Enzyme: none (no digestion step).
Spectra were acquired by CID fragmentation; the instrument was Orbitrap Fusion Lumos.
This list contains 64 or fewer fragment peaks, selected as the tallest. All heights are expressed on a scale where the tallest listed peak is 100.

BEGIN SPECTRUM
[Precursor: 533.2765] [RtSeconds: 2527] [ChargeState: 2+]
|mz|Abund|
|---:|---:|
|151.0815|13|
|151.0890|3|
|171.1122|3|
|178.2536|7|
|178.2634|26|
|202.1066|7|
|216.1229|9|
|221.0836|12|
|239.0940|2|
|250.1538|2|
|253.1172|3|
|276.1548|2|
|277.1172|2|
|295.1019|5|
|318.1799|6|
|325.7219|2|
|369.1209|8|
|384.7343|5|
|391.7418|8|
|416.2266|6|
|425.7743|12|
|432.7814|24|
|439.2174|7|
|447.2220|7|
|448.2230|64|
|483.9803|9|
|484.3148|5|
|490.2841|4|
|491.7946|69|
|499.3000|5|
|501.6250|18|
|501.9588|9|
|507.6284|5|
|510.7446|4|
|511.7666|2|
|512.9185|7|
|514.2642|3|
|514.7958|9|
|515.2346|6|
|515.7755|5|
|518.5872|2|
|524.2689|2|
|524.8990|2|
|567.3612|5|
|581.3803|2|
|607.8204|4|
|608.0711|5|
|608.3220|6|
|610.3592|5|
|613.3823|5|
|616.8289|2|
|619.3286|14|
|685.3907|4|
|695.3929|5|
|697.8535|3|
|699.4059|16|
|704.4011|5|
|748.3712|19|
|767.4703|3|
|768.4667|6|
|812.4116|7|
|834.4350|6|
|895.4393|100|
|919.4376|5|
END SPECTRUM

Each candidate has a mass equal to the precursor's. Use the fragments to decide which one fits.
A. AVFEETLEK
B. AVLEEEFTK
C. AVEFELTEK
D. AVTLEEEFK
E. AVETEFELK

A

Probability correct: 0.99
Peak assignments:
171.11 → b2
276.15 → y2
318.18 → b3
439.22 → y7-H2O++
447.22 → b4
448.22 → y7++
490.28 → y4
524.27 → parent-H2O++
619.33 → y5
748.37 → y6
895.44 → y7
919.44 → b8